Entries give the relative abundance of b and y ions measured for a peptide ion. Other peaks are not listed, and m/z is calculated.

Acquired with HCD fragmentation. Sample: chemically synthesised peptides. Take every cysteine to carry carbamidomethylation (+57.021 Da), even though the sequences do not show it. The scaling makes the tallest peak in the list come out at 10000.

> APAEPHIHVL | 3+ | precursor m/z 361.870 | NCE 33
• 132.1019 3330 <y(1)>
• 169.0972 10000 <b(2)>
• 231.1703 2214 <y(2)>
• 240.1343 452 <b(3)>
• 309.6897 1265 <y(5)++>
• 358.2161 5029 <y(6)++>
• 368.2292 5645 <y(3)>
• 369.1768 353 <b(4)>
• 481.3133 1842 <y(4)>
• 506.7823 165 <y(9)++>
• 603.2885 192 <b(6)>
• 618.3722 2207 <y(5)>
• 715.4250 3147 <y(6)>
• 844.4676 124 <y(7)>
• 915.5047 516 <y(8)>

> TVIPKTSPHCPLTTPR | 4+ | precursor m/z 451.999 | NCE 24
• 136.5895 301 <y(2)++>
• 175.1190 368 <y(1)>
• 201.1234 5151 <b(2)>
• 270.1812 55 <b(5)++>
• 272.1717 2898 <y(2)>
• 314.2074 715 <b(3)>
• 342.7056 1366 <y(6)++>
• 373.2194 2333 <y(3)>
• 374.5306 882 <b(10)+++>
• 406.8815 106 <b(11)+++>
• 422.7209 1193 <y(7)++>
• 465.5785 462 <y(12)+++>
• 474.2671 7217 <y(4)>
• 478.2588 77 <b(13)+++>
• 481.2769 313 <b(9)++>
• 491.2504 375 <y(8)++>
• 497.9294 7090 <y(13)+++>
• 535.6241 10000 <y(14)+++>
• 539.7767 1008 <y(9)++>
• 561.2922 2407 <b(10)++>
• 568.6469 1157 <y(15)+++>
• 583.2928 255 <y(10)++>
• 587.3511 565 <y(5)>
• 609.8186 653 <b(11)++>
• 633.8166 1240 <y(11)++>
• 666.3607 1235 <b(12)++>
• 684.4039 3772 <y(6)>
• 697.8641 1257 <y(12)++>
• 716.8845 222 <b(13)++>
• 746.3904 3225 <y(13)++>
• 844.4346 530 <y(7)>
• 1121.5771 77 <b(10)>

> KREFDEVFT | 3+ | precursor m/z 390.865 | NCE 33
• 120.0655 10000 <y(1)>
• 267.1339 726 <y(2)>
• 285.2033 348 <b(2)>
• 338.6743 2170 <b(5)++>
• 366.2024 614 <y(3)>
• 403.1956 2068 <b(6)++>
• 414.2459 244 <b(3)>
• 452.7298 605 <b(7)++>
• 526.2640 236 <b(8)++>
• 561.3143 1031 <b(4)>
• 676.3413 4612 <b(5)>
• 805.3839 7720 <b(6)>
• 904.4523 1383 <b(7)>

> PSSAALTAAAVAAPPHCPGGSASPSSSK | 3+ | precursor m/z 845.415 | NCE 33
• 147.1128 602 <y(1)>
• 185.0921 1602 <b(2)>
• 234.1448 731 <y(2)>
• 272.1241 1483 <b(3)>
• 321.1768 729 <y(3)>
• 332.1690 357 <y(7)++>
• 343.1612 1953 <b(4)>
• 404.1958 323 <y(9)++>
• 414.1983 2925 <b(5)>
• 505.2617 2776 <y(5)>
• 527.2824 1237 <b(6)>
• 561.2482 247 <y(12)++>
• 592.2937 941 <y(6)>
• 628.3301 676 <b(7)>
• 629.7776 758 <y(13)++>
• 663.3308 240 <y(7)>
• 678.3041 807 <y(14)++>
• 726.8304 10000 <y(15)++>
• 762.3490 931 <y(16)++>
• 770.4043 795 <b(9)>
• 797.8676 683 <y(17)++>
• 807.3843 262 <y(9)>
• 841.4414 1019 <b(10)>
• 847.4017 712 <y(18)++>
• 864.4058 355 <y(10)>
• 882.9203 891 <y(19)++>
• 918.4389 568 <y(20)++>
• 940.5098 319 <b(11)>
• 953.9575 630 <y(21)++>
• 961.4585 4275 <y(11)>
• 1004.4813 971 <y(22)++>
• 1061.0233 353 <y(23)++>
• 1121.4891 1121 <y(12)>
• 1258.5481 1307 <y(13)>
• 1355.6008 1327 <y(14)>
• 1452.6536 3833 <y(15)>
• 1523.6907 784 <y(16)>
• 1594.7278 692 <y(17)>

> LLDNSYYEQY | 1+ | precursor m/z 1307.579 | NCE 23
• 227.1754 70 <b(2)>
• 310.1397 958 <y(2)>
• 342.2024 153 <b(3)>
• 439.1823 540 <y(3)>
• 456.2453 496 <b(4)>
• 543.2773 927 <b(5)>
• 602.2457 1764 <y(4)>
• 706.3406 4219 <b(6)>
• 765.3090 2341 <y(5)>
• 869.4039 4995 <b(7)>
• 966.3840 831 <y(7)>
• 998.4465 7266 <b(8)>
• 1081.4109 1288 <y(8)>
• 1126.5051 10000 <b(9)>
• 1194.4950 124 <y(9)>

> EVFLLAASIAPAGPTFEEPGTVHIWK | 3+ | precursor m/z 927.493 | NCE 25
• 147.1128 131 <y(1)>
• 229.1183 1099 <b(2)>
• 333.1921 586 <y(2)>
• 376.1867 1780 <b(3)>
• 446.2762 255 <y(3)>
• 469.2664 242 <y(8)++>
• 489.2708 1995 <b(4)>
• 583.3351 654 <y(4)>
• 602.3548 1181 <b(5)>
• 673.3920 1365 <b(6)>
• 682.4035 103 <y(5)>
• 744.4291 1515 <b(7)>
• 770.8934 535 <y(13)++>
• 799.4041 782 <y(14)++>
• 831.4611 626 <b(8)>
• 834.9227 211 <y(15)++>
• 883.4490 10000 <y(16)++>
• 918.9676 8896 <y(17)++>
• 937.5254 1649 <y(8)>
• 944.5452 163 <b(9)>
• 975.5096 2159 <y(18)++>
• 1015.5823 594 <b(10)>
• 1019.0256 3186 <y(19)++>
• 1054.5442 3591 <y(20)++>
• 1066.5680 459 <y(9)>
• 1090.0627 4382 <y(21)++>
• 1146.6047 2034 <y(22)++>
• 1195.6106 471 <y(10)>
• 1203.1469 695 <y(23)++>
• 1276.6810 539 <y(24)++>
• 1342.6790 229 <y(11)>
• 1443.7267 96 <y(12)>
• 1540.7794 558 <y(13)>
• 1597.8009 437 <y(14)>
• 1668.8380 211 <y(15)>
• 1765.8907 1090 <y(16)>
• 1836.9279 157 <y(17)>

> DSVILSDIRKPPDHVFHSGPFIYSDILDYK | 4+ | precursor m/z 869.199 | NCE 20
• 147.1128 1803 <y(1)>
• 203.0663 1127 <b(2)>
• 302.1347 4075 <b(3)>
• 310.1761 8433 <y(2)>
• 415.2187 3489 <b(4)>
• 425.2031 920 <y(3)>
• 528.3028 893 <b(5)>
• 634.3209 869 <y(16)+++>
• 651.3712 2271 <y(5)>
• 687.3530 5352 <y(11)++>
• 718.8908 5439 <b(13)++>
• 733.3833 1041 <b(20)+++>
• 759.3798 1786 <y(13)++>
• 766.3981 1971 <y(6)>
• 782.4061 6064 <b(21)+++>
• 820.1008 9463 <b(22)+++>
• 853.4302 6587 <y(7)>
• 874.4552 3093 <b(23)+++>
• 901.4434 967 <y(15)++>
• 903.4659 1173 <b(24)+++>
• 915.4780 2015 <y(23)+++>
• 941.8082 2595 <b(25)+++>
• 953.8203 1255 <y(24)+++>
• 979.0181 3794 <b(17)++>
• 979.5029 6299 <b(26)+++>
• 982.8310 3406 <y(25)+++>
• 1016.4935 8501 <y(8)>
• 1019.5071 3706 <y(17)++>
• 1020.5257 10000 <y(26)+++>
• 1022.5342 2401 <b(18)++>
• 1051.0449 1852 <b(19)++>
• 1129.5775 2330 <y(9)>
• 1174.0734 1387 <y(20)++>
• 1229.6475 1141 <b(22)++>

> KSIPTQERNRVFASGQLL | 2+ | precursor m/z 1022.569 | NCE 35
• 132.1019 840 <y(1)>
• 216.1343 3496 <b(2)>
• 245.1860 2122 <y(2)>
• 329.2183 5591 <b(3)>
• 605.8362 2443 <b(10)++>
• 630.8622 1895 <y(11)++>
• 655.3704 1218 <b(11)++>
• 655.3774 1218 <b(6)>
• 695.3835 491 <y(12)++>
• 728.9046 1001 <b(12)++>
• 735.4036 581 <y(7)>
• 759.4128 934 <y(13)++>
• 764.4232 1918 <b(13)++>
• 784.4199 2305 <b(7)>
• 807.9391 649 <b(14)++>
• 836.4499 5166 <b(15)++>
• 858.4630 10000 <y(15)++>
• 900.4792 4424 <b(16)++>
• 915.0051 2308 <y(16)++>
• 940.5211 1383 <b(8)>
• 957.0212 4082 <b(17)++>
• 958.5211 3188 <y(17)++>
• 990.5731 1864 <y(9)>
• 1054.5640 732 <b(9)>
• 1104.6160 2283 <y(10)>
• 1260.7172 1562 <y(11)>